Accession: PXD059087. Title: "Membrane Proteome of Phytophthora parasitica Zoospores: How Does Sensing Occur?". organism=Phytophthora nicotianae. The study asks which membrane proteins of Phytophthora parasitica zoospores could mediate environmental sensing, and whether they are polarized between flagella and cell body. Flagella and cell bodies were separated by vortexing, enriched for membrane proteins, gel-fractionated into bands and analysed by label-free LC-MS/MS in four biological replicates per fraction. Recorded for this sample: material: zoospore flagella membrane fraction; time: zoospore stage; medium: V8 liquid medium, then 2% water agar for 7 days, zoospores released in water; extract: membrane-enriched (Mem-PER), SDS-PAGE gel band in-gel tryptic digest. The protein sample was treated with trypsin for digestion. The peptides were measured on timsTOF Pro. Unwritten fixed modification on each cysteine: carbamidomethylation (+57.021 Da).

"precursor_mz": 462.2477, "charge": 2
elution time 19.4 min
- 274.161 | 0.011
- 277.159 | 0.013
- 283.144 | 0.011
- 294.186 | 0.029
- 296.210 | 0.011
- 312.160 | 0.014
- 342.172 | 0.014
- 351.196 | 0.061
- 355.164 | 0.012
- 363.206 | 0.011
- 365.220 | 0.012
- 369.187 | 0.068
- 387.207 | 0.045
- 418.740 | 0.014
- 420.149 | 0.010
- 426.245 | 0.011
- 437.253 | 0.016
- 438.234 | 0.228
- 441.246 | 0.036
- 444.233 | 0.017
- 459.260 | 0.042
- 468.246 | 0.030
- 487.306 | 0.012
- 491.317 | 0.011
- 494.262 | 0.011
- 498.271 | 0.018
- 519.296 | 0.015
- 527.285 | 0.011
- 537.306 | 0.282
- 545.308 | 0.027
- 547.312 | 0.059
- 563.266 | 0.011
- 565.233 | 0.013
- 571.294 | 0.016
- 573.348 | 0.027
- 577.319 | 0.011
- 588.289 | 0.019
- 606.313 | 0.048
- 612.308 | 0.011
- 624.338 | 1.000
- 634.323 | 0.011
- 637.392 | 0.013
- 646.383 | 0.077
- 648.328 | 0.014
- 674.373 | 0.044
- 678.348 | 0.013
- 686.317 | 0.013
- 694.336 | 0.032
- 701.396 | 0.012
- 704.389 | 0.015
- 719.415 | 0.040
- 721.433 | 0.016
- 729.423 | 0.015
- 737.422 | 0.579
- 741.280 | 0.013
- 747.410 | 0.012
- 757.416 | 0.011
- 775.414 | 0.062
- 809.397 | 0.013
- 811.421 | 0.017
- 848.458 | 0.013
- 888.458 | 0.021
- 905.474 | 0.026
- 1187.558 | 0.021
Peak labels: y6 (624.338), y7 (737.422), y5 (537.306), y4 (438.234), y3 (351.196), y6-H2O (606.313), y7-H2O (719.415), b5-H2O (468.246), y2 (294.186), y5-H2O (519.296), y8-H2O (848.458), y2-NH3 (277.159), b7-H2O (612.308)
Ranking: {"GELSVSGKF": "very high"}
Modified residues: none
Elemental formula: C41H66N10O14
Mass error: +5.2 ppm
Bond coverage: 6 of 8
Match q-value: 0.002
Precursor neutral mass: 922.481 Da
Order taken from the database: G1-E2, K8-F9